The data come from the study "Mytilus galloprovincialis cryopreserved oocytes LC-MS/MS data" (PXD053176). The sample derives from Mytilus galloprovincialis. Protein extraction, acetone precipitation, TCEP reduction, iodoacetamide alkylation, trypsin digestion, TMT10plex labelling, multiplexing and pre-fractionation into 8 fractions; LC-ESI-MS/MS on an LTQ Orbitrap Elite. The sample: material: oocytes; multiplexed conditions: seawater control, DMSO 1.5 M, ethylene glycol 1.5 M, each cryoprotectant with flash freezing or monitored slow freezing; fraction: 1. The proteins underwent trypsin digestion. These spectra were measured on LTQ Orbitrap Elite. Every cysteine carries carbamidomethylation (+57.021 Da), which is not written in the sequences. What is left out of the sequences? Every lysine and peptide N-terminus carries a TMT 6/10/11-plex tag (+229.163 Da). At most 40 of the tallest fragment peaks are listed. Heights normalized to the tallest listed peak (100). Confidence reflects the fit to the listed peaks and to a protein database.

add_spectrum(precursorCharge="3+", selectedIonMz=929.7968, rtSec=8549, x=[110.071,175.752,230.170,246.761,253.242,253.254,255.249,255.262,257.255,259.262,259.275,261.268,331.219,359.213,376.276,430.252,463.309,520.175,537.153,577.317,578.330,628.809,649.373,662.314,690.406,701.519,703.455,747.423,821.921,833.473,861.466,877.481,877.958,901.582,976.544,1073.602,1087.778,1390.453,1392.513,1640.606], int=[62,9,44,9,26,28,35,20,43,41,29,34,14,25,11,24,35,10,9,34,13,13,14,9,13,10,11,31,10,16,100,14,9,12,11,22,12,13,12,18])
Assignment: EAFIGNHEEIDDDPVDIADSK [0.99]
PTMs: only the fixed ones
Formula: C115[13C]8H189N27[15N]2O44
Theoretical neutral mass: 2786.3652 Da
Error: +1.2 ppm
Share of listed intensity explained: 55%
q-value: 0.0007
From protein: 45 kDa calcium-binding protein (MGAL_10B057491, A0A8B6DSQ5)
Organism: Mytilus galloprovincialis
Measured neutral mass: 2786.369 Da
Residues whose order the peaks leave open: H7-E9, I10-D13, D16-I17
Peaks accounted for: [(376.276, "y1 +K"), (463.309, "y2 +S"), (578.330, "y3 +D"), (649.373, "y4 +A"), (877.481, "y6 +DI"), (976.544, "y7 +V"), (1073.602, "y8 +P"), (359.213, "b1 +E"), (430.252, "b2 +A"), (577.317, "b3 +F"), (690.406, "b4 +I"), (747.423, "b5 +G"), (861.466, "b6 +N"), (628.809, "b9(2+) +HEE"), (331.219, "a1"), (833.473, "a6"), (110.071, "immonium H"), (230.170, "whole tag")]